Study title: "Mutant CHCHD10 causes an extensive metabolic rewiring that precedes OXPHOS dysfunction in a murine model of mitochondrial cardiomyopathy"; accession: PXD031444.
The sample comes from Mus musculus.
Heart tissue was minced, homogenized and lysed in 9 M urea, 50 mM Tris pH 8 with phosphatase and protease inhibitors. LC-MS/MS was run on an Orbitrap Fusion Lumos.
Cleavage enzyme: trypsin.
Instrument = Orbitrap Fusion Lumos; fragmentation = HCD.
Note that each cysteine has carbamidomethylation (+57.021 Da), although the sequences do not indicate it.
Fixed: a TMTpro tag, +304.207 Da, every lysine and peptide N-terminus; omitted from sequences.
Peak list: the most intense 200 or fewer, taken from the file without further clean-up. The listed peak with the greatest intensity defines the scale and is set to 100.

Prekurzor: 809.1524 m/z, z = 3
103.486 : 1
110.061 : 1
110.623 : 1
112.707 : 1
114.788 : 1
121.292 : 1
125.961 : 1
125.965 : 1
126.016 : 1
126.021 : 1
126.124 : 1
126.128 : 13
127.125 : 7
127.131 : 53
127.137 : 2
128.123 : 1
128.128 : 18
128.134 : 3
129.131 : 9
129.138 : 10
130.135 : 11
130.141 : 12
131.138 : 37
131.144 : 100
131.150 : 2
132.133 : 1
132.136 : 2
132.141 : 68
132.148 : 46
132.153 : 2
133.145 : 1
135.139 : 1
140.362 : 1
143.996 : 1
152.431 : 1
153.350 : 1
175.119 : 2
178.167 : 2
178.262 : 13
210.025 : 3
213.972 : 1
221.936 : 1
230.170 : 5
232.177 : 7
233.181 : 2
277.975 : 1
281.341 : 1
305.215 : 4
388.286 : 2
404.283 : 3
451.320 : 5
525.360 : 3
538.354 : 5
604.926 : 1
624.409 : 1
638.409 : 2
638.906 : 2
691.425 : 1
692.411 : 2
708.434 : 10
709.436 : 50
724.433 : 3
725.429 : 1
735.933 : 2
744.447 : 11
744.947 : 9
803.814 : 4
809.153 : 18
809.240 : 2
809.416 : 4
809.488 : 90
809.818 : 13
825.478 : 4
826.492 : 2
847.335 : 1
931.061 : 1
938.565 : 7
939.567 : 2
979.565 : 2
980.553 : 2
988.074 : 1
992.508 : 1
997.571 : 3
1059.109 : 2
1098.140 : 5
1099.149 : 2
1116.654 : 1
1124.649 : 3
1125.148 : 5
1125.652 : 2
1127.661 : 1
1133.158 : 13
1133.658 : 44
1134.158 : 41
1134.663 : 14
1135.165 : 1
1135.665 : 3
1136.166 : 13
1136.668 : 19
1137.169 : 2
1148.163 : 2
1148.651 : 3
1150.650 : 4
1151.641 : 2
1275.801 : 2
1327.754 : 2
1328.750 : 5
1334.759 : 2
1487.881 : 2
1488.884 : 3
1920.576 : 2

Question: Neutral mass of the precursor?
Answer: By the relation M = (m/z − 1.00728) × 3, M is 2424.435 Da.

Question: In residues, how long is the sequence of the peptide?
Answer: It contains 13 residues.

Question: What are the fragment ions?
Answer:
y1 +K	451.320
y2 +S	538.354
y3 +W	724.433
y4 +T	825.478
y5 +I	938.565
y7 +PD	1150.650
b1 +V	404.283
b4^2+ +KGR	525.360
b6 +PE	1275.801
b6^2+	638.409
b8 +PD	1487.881
b8^2+	744.447
b12^2+	988.074
b8-NH3^2+	735.933
b12-NH3^2+	979.565
precursor^3+	809.153
cleaved tag	305.215
reporter ion	126.124
reporter ion	126.128
reporter ion	127.125
reporter ion	127.131
reporter ion	127.137
reporter ion	128.123
reporter ion	128.128
reporter ion	128.134
reporter ion	129.131
reporter ion	129.138
reporter ion	130.135
reporter ion	130.141
reporter ion	131.138
reporter ion	131.144
reporter ion	131.150
reporter ion	132.133
reporter ion	132.136
reporter ion	132.141
reporter ion	132.148
reporter ion	132.153
reporter ion	133.145
b6^2+ 13C	638.906
y3 13C	725.429
b8^2+ 13C	744.947
y5 13C	939.567
b8 13C	1488.884

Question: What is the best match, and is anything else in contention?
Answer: VKGRPEPDITWSK
Chance of being right: 99%

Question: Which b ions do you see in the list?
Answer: b1, b4, b6, b8 and b12.

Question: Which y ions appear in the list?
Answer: y1, y2, y3, y4, y5 and y7.